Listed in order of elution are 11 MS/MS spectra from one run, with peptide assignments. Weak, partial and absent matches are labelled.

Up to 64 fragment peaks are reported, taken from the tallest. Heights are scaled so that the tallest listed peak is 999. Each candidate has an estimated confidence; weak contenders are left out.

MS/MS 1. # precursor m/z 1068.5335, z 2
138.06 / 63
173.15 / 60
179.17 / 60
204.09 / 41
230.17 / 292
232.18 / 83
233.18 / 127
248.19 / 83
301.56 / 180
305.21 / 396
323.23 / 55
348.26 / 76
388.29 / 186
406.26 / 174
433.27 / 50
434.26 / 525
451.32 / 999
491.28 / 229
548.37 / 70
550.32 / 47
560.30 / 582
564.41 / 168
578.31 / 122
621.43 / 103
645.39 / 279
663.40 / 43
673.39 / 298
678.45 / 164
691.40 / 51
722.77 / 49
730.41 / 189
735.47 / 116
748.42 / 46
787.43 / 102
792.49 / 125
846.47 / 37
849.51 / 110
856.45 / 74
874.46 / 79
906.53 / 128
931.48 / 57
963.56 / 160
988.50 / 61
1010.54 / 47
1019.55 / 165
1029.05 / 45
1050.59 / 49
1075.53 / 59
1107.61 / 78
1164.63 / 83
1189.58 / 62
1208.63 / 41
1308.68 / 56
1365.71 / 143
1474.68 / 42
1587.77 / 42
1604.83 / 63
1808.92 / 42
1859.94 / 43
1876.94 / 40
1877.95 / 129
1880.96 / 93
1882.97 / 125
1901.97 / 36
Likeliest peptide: [TMTpro]-EGSIGGS[Phospho]GGSGGGGGGGLK[TMTpro] (prob. 0.90); else [TMTpro]-EGS[Phospho]IGGSGGSGGGGGGGLK[TMTpro] (prob. 0.10)
Backbone bonds with an ion: 17 of 18
Source protein: Ras/Rap GTPase-activating protein SynGAP (Syngap1, F6SEU4)
Observed mass: 2135.052 Da
Order not shown by the fragments: G6-S7
Marked peaks (first sequence): whole tag = 305.21 | a(1) = 406.26 | b(1) = 434.26 | y(1) = 451.32 | b(2) = 491.28 | a(3) = 550.32 | b(3)-H2O = 560.30 | y(2) = 564.41 | b(3) = 578.31 | y(3) = 621.43 | a(4) = 663.40 | b(4)-H2O = 673.39 | y(4) = 678.45 | b(4) = 691.40 | b(5)-H2O = 730.41 | y(5) = 735.47 | b(5) = 748.42 | b(6)-H2O = 787.43 | y(6) = 792.49 | y(7) = 849.51 | b(7)-H3PO4 = 874.46 | y(8) = 906.53 | b(8)-H3PO4 = 931.48 | y(9) = 963.56 | b(9)-H3PO4 = 988.50 | prec-H3PO4²⁺ = 1019.55 | y(10) = 1050.59 | b(10)-H3PO4 = 1075.53 | y(11) = 1107.61 | y(12) = 1164.63 | b(12)-H3PO4 = 1189.58 | b(17)-H3PO4 = 1474.68 | b(18)-H3PO4 = 1587.77 | y(18)-H3PO4 = 1604.83

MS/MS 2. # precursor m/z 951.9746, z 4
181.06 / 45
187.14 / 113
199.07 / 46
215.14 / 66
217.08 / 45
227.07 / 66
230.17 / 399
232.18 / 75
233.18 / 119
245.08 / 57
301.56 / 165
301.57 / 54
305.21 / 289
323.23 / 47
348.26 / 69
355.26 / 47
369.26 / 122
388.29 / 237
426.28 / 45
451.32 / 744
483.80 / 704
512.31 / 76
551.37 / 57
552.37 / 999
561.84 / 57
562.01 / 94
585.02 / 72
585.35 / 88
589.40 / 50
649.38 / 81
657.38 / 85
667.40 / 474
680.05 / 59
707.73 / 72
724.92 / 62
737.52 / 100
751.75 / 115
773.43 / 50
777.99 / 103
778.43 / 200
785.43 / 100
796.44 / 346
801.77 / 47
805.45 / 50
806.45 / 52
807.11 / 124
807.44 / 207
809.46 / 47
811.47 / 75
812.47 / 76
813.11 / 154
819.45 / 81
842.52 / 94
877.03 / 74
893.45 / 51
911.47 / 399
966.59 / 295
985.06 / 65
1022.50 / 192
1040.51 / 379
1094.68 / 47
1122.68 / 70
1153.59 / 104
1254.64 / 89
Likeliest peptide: [TMTpro]-K[TMTpro]NDGVK[TMTpro]ES[Phospho]SES[Phospho]TNTTIEDEDTK[TMTpro] selected as M+1 (prob. 0.35); else [TMTpro]-K[TMTpro]NDGVK[TMTpro]ES[Phospho]SEST[Phospho]NTTIEDEDTK[TMTpro] selected as M+1 (prob. 0.25); else [TMTpro]-K[TMTpro]NDGVK[TMTpro]ES[Phospho]SESTNT[Phospho]TIEDEDTK[TMTpro] selected as M+1 (prob. 0.20); else [TMTpro]-K[TMTpro]NDGVK[TMTpro]ES[Phospho]S[Phospho]ESTNTTIEDEDTK[TMTpro] selected as M+1 (prob. 0.05)
Source protein: Calcium/calmodulin-dependent protein kinase type II subunit alpha (Camk2a, P11798)
Observed mass: 3803.869 Da (M+1 peak)
Marked peaks (first sequence): int TI-CO = 187.14 | int SE-H2O = 199.07 | int TI = 215.14 | int SE = 217.08 | int ED-H2O = 227.07 | int ED = 245.08 | whole tag = 305.21 | b(1)²⁺ = 369.26 | b(2)²⁺ = 426.28 | y(1) = 451.32 | b(3)²⁺ = 483.80 | b(4)²⁺ = 512.31 | y(2) = 552.37 | b(5)²⁺ = 561.84 | b(7)³⁺ = 562.01 | int GVK[TMTpro] = 589.40 | y(3)-H2O = 649.38 | y(3) = 667.40 | b(1) = 737.52 | b(6)²⁺ = 777.99 | y(4)-H2O = 778.43 | y(4) = 796.44 | b(7)²⁺ = 842.52 | b(8)-H3PO4²⁺ = 877.03 | y(5)-H2O = 893.45 | y(5) = 911.47 | b(3) = 966.59 | b(10)-H3PO4²⁺ = 985.06 | y(6)-H2O = 1022.50 | y(6) = 1040.51 | a(5) = 1094.68 | b(5) = 1122.68 | y(7) = 1153.59 | y(8) = 1254.64

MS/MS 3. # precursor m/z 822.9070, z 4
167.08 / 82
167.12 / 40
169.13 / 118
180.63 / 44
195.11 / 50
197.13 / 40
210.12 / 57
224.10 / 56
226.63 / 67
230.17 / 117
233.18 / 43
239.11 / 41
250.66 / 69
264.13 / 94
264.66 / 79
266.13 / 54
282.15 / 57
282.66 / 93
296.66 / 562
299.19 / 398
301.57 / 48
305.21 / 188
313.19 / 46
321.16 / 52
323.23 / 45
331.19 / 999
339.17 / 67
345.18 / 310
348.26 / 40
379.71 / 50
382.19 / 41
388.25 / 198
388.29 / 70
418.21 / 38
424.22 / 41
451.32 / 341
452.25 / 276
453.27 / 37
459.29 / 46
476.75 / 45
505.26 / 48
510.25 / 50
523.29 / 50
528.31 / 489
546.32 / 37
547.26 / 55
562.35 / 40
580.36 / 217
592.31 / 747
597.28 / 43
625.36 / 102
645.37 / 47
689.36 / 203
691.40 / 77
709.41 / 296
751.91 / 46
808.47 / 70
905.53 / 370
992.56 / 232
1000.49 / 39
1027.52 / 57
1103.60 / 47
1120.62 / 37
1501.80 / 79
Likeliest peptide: [TMTpro]-M[Oxidation]AS[Phospho]PPPSGPPSAAHTPFHQSPVEEK[TMTpro] selected as M+1 (prob. 0.99)
Backbone bonds with an ion: 11 of 24
Source protein: Microtubule-associated protein 1A (Map1a, Q9QYR6)
Observed mass: 3287.599 Da (M+1 peak)
Order not shown by the fragments: S3-P9, P10-T15, P16-H18
Marked peaks: int PPS-H2O = 264.13 | int PPS = 282.15 | whole tag = 305.21 | int PPSG = 339.17 | int PFH = 382.19 | int PPSAA = 424.22 | y(1) = 451.32 | b(1) = 452.25 | y(5)²⁺ = 453.27 | b(2)-CH4SO = 459.29 | int PFHQ = 510.25 | b(2) = 523.29 | y(2)-H2O = 562.35 | y(2) = 580.36 | b(3)-H3PO4 = 592.31 | int PFHQS = 597.28 | y(16)³⁺ = 689.36 | y(3)-H2O = 691.40 | y(3) = 709.41 | y(4) = 808.47 | y(5) = 905.53 | y(6) = 992.56 | b(8)-H3PO4 = 1027.52 | y(7)-NH3 = 1103.60 | y(7) = 1120.62 | y(10) = 1501.80

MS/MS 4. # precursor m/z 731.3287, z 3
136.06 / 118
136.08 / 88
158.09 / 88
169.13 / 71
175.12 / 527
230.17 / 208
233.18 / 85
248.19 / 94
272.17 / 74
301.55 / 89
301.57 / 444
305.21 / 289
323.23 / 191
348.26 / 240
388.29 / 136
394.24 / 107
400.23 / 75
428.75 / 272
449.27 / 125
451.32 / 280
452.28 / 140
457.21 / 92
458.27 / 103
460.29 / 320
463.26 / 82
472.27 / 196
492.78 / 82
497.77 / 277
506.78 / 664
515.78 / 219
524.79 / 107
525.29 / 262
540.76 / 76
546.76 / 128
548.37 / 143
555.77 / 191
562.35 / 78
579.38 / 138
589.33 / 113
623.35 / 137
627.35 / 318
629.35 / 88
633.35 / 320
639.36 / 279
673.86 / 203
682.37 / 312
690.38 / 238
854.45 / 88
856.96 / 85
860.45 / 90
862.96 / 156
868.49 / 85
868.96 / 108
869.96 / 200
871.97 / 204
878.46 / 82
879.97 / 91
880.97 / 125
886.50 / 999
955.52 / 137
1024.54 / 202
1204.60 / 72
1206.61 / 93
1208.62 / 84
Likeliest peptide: [TMTpro]-GSLS[Phospho]RSS[Phospho]S[Phospho]PVTELTAR (prob. 0.65); else [TMTpro]-GSLS[Phospho]RS[Phospho]SS[Phospho]PVTELTAR (prob. 0.30)
Source protein: Serine/arginine repetitive matrix protein 2 (Srrm2, Q8BTI8)
Observed mass: 2190.964 Da
Marked peaks (first sequence): y(1)-NH3 = 158.09 | y(1) = 175.12 | whole tag = 305.21 | b(5)-H3PO4²⁺ = 394.24 | b(2) = 449.27 | y(4) = 460.29 | b(3) = 562.35 | y(5) = 589.33 | y(6) = 690.38 | y(8)-H2O = 868.49 | y(8) = 886.50 | y(9)-H3PO4 = 955.52

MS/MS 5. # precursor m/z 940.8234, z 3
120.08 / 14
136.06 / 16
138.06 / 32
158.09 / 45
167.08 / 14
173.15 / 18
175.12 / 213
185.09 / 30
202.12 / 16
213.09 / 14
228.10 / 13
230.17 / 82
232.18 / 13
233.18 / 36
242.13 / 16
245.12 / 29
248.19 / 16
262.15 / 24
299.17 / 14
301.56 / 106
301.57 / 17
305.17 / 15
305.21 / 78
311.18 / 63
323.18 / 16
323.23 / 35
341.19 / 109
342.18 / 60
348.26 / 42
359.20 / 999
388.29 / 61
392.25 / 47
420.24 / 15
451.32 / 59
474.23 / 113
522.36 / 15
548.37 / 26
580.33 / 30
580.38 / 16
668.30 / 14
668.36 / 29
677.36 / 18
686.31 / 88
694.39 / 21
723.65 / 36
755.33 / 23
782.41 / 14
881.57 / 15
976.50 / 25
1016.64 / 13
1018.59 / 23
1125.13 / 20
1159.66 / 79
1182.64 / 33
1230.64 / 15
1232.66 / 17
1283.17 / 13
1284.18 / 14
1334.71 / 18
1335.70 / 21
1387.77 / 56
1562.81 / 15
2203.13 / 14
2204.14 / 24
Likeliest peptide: [TMTpro]-SGK[TMTpro]YDLDFK[TMTpro]S[Phospho]PDDPSR selected as M+1 (prob. 0.99)
Backbone bonds with an ion: 9 of 15
Source protein: Alpha-enolase (Eno1, P17182)
Observed mass: 2819.448 Da (M+1 peak)
Order not shown by the fragments: G2-K3, Y4-D5, L6-D7, F8-S10, P11-D12
Marked peaks: immonium F = 120.08 | y(1)-NH3 = 158.09 | int PS-H2O = 167.08 | y(1) = 175.12 | int PS = 185.09 | int PD = 213.09 | y(2)-NH3 = 245.12 | y(2) = 262.15 | whole tag = 305.21 | y(3)-H2O = 341.19 | y(3)-NH3 = 342.18 | y(3) = 359.20 | b(1) = 392.25 | y(4) = 474.23 | b(5)²⁺ = 580.33 | int FK[TMTpro] = 580.38 | y(6)-H2O = 668.30 | y(6) = 686.31 | b(7)²⁺ = 694.39 | y(7)-H3PO4 = 755.33 | b(3) = 881.57 | b(10)-H3PO4²⁺ = 1018.59 | b(5) = 1159.66 | y(9)-H3PO4 = 1334.71 | y(9)-H3PO4+i = 1335.70 | b(7) = 1387.77 | y(11)-H3PO4 = 1562.81

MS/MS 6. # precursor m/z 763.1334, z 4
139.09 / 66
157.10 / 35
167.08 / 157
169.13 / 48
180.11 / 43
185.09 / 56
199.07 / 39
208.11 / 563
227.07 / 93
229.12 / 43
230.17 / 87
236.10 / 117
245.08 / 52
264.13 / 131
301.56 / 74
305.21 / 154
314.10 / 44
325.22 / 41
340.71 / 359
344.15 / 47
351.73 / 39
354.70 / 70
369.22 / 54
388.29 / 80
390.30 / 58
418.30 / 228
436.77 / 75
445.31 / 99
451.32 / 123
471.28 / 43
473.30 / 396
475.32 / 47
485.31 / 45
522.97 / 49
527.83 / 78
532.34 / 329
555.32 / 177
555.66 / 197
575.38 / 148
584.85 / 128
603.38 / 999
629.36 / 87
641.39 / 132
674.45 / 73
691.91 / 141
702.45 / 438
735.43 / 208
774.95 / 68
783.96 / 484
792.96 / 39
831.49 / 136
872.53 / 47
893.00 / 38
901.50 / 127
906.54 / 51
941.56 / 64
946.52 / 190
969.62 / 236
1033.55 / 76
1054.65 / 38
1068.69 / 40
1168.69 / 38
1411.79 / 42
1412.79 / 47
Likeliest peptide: [TMTpro]-LGGAVEDSSS[Phospho]PPSTLNLS[Phospho]GAHRK[TMTpro] selected as M+1 (prob. 0.75); else [TMTpro]-LGGAVEDSS[Phospho]SPPSTLNLS[Phospho]GAHRK[TMTpro] selected as M+1 (prob. 0.20)
Source protein: Caytaxin (Atcay, Q8BHE3)
Observed mass: 3048.504 Da (M+1 peak)
Marked peaks (first sequence): int PS-CO = 157.10 | int PS-H2O = 167.08 | int PS = 185.09 | int ED-H2O = 227.07 | int VE = 229.12 | int ED = 245.08 | whole tag = 305.21 | int VED = 344.15 | a(1) = 390.30 | b(1) = 418.30 | y(5)²⁺ = 436.77 | y(1) = 451.32 | y(6)-H3PO4²⁺ = 471.28 | b(2) = 475.32 | y(7)-H3PO4²⁺ = 527.83 | b(3) = 532.34 | a(4) = 575.38 | y(8)-H3PO4²⁺ = 584.85 | b(4) = 603.38 | y(9)-H3PO4²⁺ = 641.39 | a(5) = 674.45 | y(10)-H3PO4²⁺ = 691.91 | b(5) = 702.45 | y(11)-H3PO4²⁺ = 735.43 | y(12)-H3PO4²⁺ = 783.96 | b(6) = 831.49 | y(5) = 872.53 | y(6)-H3PO4 = 941.56 | b(7) = 946.52 | b(8) = 1033.55 | y(7)-H3PO4 = 1054.65 | y(8)-H3PO4 = 1168.69

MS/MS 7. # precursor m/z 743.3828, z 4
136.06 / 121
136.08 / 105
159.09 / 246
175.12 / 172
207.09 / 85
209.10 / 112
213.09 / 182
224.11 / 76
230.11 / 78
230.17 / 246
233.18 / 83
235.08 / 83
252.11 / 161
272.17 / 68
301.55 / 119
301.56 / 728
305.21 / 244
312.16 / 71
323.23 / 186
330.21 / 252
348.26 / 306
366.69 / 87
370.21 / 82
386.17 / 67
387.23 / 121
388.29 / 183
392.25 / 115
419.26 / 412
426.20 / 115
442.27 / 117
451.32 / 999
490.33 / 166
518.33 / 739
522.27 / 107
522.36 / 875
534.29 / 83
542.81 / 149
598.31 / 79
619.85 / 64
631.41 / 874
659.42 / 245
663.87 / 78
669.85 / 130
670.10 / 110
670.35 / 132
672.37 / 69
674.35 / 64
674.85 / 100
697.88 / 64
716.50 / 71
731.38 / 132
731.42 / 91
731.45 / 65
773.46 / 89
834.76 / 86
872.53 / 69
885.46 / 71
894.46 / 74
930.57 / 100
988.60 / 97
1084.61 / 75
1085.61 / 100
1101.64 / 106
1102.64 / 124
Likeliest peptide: [TMTpro]-NVIIWGNHS[Phospho]STQYPDVNHAK[TMTpro] selected as M+2 (prob. 0.40); else [TMTpro]-NVIIWGNHSS[Phospho]TQYPDVNHAK[TMTpro] selected as M+2 (prob. 0.40); else [TMTpro]-NVIIWGNHSST[Phospho]QYPDVNHAK[TMTpro] selected as M+2 (prob. 0.05); else [TMTpro]-NVIIWGNHSSTQY[Phospho]PDVNHAK[TMTpro] selected as M+2 (prob. 0.05)
Source protein: Malate dehydrogenase, cytoplasmic (Mdh1, P14152)
Observed mass: 2969.502 Da (M+2 peak)
Marked peaks (first sequence): immonium Y = 136.08 | immonium W = 159.09 | int HA = 209.10 | int PD = 213.09 | int NH-CO = 224.11 | int TQ = 230.11 | int NH = 252.11 | whole tag = 305.21 | int PDV = 312.16 | y(3)²⁺ = 330.21 | y(4)²⁺ = 387.23 | b(1) = 419.26 | int PDVN = 426.20 | y(1) = 451.32 | a(2) = 490.33 | b(2) = 518.33 | y(2) = 522.36 | y(7)-NH3²⁺ = 534.29 | y(7)²⁺ = 542.81 | b(8)²⁺ = 619.85 | b(3) = 631.41 | y(3) = 659.42 | b(10)-H3PO4²⁺ = 697.88 | y(4) = 773.46 | y(5) = 872.53 | y(13)-H3PO4²⁺ = 885.46 | b(5) = 930.57 | y(7) = 1084.61 | y(7)+i = 1085.61 | b(7) = 1101.64 | b(7)+i = 1102.64

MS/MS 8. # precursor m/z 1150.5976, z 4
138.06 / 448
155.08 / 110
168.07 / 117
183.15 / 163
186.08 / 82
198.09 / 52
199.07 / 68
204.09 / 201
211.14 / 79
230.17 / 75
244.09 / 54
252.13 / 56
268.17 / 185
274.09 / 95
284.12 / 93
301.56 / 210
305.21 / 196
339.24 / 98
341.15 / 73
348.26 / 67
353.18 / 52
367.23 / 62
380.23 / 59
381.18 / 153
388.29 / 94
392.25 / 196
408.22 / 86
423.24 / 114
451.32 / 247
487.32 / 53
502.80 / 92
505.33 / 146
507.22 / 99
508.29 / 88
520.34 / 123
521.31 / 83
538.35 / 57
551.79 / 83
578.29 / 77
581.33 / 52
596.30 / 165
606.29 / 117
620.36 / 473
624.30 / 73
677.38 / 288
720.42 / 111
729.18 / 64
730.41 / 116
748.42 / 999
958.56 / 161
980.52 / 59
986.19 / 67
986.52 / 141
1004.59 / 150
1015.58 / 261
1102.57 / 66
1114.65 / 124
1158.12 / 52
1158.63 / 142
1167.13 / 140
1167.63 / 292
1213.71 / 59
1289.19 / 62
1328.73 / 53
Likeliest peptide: [TMTpro]-SLDGAPIGVVDQSPPGEGSVPGPGVISYTTIQDGRRDS[Phospho]K[TMTpro] selected as M+2 (prob. 0.85)
Backbone bonds with an ion: 12 of 38
Source protein: Band 4.1-like protein 2 (Epb41l2, O70318)
Observed mass: 4598.361 Da (M+2 peak)
Order not shown by the fragments: P6-I7, Q12-D33, G34-S38
Marked peaks: int PG = 155.08 | int PI-CO = 183.15 | int PI = 211.14 | int DQ = 244.09 | int PPG = 252.13 | int PIG = 268.17 | int PGE = 284.12 | whole tag = 305.21 | int DGAP = 341.15 | int PIGV = 367.23 | int PPGE = 381.18 | b(1) = 392.25 | int PGPGV = 408.22 | y(1) = 451.32 | b(2)-H2O = 487.32 | y(6)-H3PO4²⁺ = 502.80 | b(2) = 505.33 | y(2)-H3PO4 = 520.34 | int PGPGVI = 521.31 | y(6)²⁺ = 551.79 | int PIGVVD = 581.33 | b(3) = 620.36 | b(4) = 677.38 | a(5) = 720.42 | b(5)-H2O = 730.41 | b(5) = 748.42 | b(7) = 958.56 | y(6)-H3PO4 = 1004.59 | b(8) = 1015.58 | y(6) = 1102.57 | b(9) = 1114.65 | y(19)-H3PO4²⁺ = 1167.13 | y(19)-H3PO4²⁺+i = 1167.63 | b(10) = 1213.71 | b(11) = 1328.73

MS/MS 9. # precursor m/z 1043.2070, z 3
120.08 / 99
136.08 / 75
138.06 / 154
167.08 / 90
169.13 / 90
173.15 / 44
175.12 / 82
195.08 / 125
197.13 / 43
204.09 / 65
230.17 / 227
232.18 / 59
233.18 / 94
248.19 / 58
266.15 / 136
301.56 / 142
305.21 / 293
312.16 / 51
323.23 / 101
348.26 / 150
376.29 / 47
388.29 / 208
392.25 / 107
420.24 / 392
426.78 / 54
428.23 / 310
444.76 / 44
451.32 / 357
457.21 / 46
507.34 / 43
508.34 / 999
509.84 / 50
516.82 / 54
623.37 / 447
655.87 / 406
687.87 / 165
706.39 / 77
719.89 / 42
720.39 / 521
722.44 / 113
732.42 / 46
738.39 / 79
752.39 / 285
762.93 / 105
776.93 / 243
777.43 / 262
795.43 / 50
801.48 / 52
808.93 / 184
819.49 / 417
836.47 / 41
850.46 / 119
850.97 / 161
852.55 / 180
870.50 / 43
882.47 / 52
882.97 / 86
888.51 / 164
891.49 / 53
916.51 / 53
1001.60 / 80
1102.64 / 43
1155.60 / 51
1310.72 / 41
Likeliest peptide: [TMTpro]-DK[TMTpro]PM[Oxidation]YDEIFYTLS[Phospho]PVDGK[TMTpro] selected as M+1 (prob. 0.99)
Backbone bonds with an ion: 11 of 17
Source protein: EH domain-containing protein 3 (Ehd3, Q9QXY6)
Observed mass: 3126.599 Da (M+1 peak)
Order not shown by the fragments: P3-D6, Y10-S13
Marked peaks: immonium F = 120.08 | immonium Y = 136.08 | int PV-CO = 169.13 | int PV = 197.13 | whole tag = 305.21 | int PVD = 312.16 | a(1) = 392.25 | b(1) = 420.24 | b(2)²⁺ = 426.78 | y(6)-H3PO4²⁺ = 444.76 | y(1) = 451.32 | y(2) = 508.34 | y(3) = 623.37 | b(6)²⁺ = 687.87 | y(4) = 722.44 | b(7)²⁺ = 752.39 | y(5)-H2O = 801.48 | b(8)²⁺ = 808.93 | y(5) = 819.49 | b(2) = 852.55 | b(9)²⁺ = 882.47 | b(9)²⁺+i = 882.97 | y(6)-H3PO4 = 888.51 | y(7)-H3PO4 = 1001.60 | y(8)-H3PO4 = 1102.64 | b(6)-CH4SO = 1310.72

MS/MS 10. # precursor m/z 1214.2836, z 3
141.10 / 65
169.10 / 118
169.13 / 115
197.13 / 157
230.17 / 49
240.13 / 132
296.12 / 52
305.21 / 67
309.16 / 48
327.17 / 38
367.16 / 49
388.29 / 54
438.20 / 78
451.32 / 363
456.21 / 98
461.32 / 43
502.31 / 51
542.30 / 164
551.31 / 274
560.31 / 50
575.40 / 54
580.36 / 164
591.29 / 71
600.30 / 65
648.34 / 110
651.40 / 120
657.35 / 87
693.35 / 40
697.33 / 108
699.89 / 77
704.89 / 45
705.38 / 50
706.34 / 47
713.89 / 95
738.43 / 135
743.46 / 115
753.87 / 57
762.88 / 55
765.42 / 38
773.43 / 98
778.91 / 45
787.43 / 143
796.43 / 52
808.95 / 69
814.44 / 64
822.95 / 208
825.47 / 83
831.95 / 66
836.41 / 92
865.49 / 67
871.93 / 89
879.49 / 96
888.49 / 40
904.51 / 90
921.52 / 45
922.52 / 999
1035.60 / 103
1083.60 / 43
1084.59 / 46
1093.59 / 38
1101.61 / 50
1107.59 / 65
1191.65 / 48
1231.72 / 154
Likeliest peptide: [TMTpro]-RRGS[Phospho]GSVDET[Phospho]LFALPAASEPVIPSSAEK[TMTpro] selected as M+1 (prob. 0.55); else [TMTpro]-RRGSGS[Phospho]VDET[Phospho]LFALPAASEPVIPSSAEK[TMTpro] selected as M+1 (prob. 0.35)
Source protein: Reticulon-4 (Rtn4, Q99P72)
Observed mass: 3639.829 Da (M+1 peak)
Marked peaks (first sequence): int PA-CO = 141.10 | int PA = 169.10 | int PV-CO = 169.13 | int PV = 197.13 | int PAA = 240.13 | whole tag = 305.21 | int PAAS = 327.17 | y(1) = 451.32 | int PAASE = 456.21 | b(1) = 461.32 | b(8)-H3PO4²⁺ = 551.31 | y(2) = 580.36 | b(8)-H2O²⁺ = 591.29 | b(8)²⁺ = 600.30 | y(3) = 651.40 | b(10)-H3PO4²⁺ = 706.34 | y(4) = 738.43 | b(4)-H3PO4 = 743.46 | b(11)-H3PO4²⁺ = 762.88 | y(5) = 825.47 | b(12)-H3PO4²⁺ = 836.41 | b(13)-H3PO4²⁺ = 871.93 | y(6)-H2O = 904.51 | y(6) = 922.52 | y(7) = 1035.60 | b(8)-H3PO4 = 1101.61 | y(9) = 1231.72

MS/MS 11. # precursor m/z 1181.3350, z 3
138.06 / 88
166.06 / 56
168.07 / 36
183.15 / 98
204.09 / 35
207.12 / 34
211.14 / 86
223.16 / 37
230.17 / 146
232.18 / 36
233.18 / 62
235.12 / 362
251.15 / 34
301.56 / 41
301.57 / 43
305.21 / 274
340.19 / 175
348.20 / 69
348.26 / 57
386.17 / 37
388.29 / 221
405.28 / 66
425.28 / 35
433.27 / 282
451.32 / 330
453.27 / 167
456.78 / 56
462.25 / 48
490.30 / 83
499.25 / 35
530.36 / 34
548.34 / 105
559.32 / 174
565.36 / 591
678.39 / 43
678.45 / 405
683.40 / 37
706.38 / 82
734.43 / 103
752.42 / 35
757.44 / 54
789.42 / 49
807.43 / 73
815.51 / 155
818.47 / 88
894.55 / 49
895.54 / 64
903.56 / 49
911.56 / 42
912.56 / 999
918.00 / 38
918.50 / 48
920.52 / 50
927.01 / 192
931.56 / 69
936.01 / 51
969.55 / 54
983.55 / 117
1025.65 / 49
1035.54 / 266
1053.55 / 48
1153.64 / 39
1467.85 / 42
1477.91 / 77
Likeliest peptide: [TMTpro]-QGS[Phospho]FTIDK[TMTpro]PSSNIPIELIPHINK[TMTpro] selected as M+1 (prob. 0.95)
Backbone bonds with an ion: 9 of 22
Source protein: Centrosomal protein of 170 kDa (Cep170, Q6A065)
Observed mass: 3540.983 Da (M+1 peak)
Order not shown by the fragments: S3-I13, P14-L17
Marked peaks: int IP-CO = 183.15 | int PH-CO = 207.12 | int IP = 211.14 | int HI-CO = 223.16 | int PH = 235.12 | int HI = 251.15 | whole tag = 305.21 | int PIE = 340.19 | int IPH = 348.20 | int PSSN = 386.17 | a(1) = 405.28 | b(1) = 433.27 | y(1) = 451.32 | int IPIE = 453.27 | y(5)²⁺ = 456.78 | int PHIN = 462.25 | b(2) = 490.30 | int PSSNI = 499.25 | int K[TMTpro]P = 530.36 | y(2)-NH3 = 548.34 | b(3)-H3PO4 = 559.32 | y(2) = 565.36 | y(3) = 678.45 | b(4)-H3PO4 = 706.38 | b(8)-H3PO4²⁺ = 734.43 | b(5)-H3PO4 = 807.43 | y(4) = 815.51 | y(5)-NH3 = 895.54 | y(5) = 912.56 | b(6)-H3PO4 = 920.52 | b(12)-H3PO4²⁺ = 927.01 | b(13)-H3PO4²⁺ = 983.55 | y(6) = 1025.65 | b(7)-H3PO4 = 1035.54 | b(8)-H3PO4 = 1467.85 | y(10) = 1477.91

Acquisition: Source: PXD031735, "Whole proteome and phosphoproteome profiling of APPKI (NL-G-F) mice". Taxonomy: Mus musculus. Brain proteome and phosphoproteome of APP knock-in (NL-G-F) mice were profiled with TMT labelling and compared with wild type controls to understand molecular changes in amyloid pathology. enzyme=trypsin. Acquisition: HCD on Q Exactive HF.